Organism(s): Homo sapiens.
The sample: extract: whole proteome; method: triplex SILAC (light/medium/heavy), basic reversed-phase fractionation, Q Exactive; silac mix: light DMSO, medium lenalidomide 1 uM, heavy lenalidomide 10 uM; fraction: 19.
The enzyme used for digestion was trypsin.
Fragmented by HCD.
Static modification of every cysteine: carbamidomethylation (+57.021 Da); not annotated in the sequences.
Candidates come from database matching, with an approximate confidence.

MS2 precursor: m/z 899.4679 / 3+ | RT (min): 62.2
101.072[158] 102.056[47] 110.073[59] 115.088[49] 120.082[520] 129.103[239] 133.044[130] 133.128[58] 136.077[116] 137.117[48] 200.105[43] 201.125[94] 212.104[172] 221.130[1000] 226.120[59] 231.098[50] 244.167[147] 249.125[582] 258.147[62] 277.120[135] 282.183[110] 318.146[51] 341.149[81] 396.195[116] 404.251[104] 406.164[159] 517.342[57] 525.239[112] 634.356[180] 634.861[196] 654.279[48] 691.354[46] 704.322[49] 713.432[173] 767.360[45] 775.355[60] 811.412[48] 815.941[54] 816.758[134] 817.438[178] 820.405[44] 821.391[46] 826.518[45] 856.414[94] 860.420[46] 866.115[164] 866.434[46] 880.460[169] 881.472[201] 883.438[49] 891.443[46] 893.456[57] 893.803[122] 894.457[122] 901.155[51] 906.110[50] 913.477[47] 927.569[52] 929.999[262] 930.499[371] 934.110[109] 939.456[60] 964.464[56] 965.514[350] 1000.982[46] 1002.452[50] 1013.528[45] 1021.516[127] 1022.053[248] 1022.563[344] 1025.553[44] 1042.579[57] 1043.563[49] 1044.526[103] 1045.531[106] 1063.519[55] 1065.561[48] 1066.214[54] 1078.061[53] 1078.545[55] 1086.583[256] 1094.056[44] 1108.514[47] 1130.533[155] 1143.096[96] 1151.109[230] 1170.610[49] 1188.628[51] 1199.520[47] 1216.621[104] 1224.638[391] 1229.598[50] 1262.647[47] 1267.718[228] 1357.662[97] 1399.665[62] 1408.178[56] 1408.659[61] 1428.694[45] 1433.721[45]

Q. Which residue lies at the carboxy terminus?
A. K = lysine.

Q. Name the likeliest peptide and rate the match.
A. TFFEELAVEDKQAGEEEKVLKEK, probability 99%

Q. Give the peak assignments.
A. 404.251 y3 +KEK; 517.342 y4 +L; 815.941 y14 2+; 880.460 y15 2+ +E; 929.999 y16 2+ +V; 965.514 y17 2+ +A; 1022.053 y18 2+ +L; 1086.583 y19 2+ +E; 1151.109 y20 2+ +E; 1224.638 y21 2+ +F; 816.758 y21 3+; 249.125 b2 +TF; 396.195 b3 +F; 525.239 b4 +E; 654.279 b5 +E; 767.360 b6 +L; 129.103 y1-H2O; 258.147 y2-H2O; 1013.528 y18-NH3 2+; 1078.061 y19-NH3 2+; 820.405 b7-H2O; 221.130 a2; 893.456 prec-H2O 3+; 893.803 prec-NH3 3+; 406.164 internal FEE; 101.072 imm Q; 102.056 imm E; 120.082 imm F; 930.499 y16 2+ 13C; 1022.563 y18 2+ 13C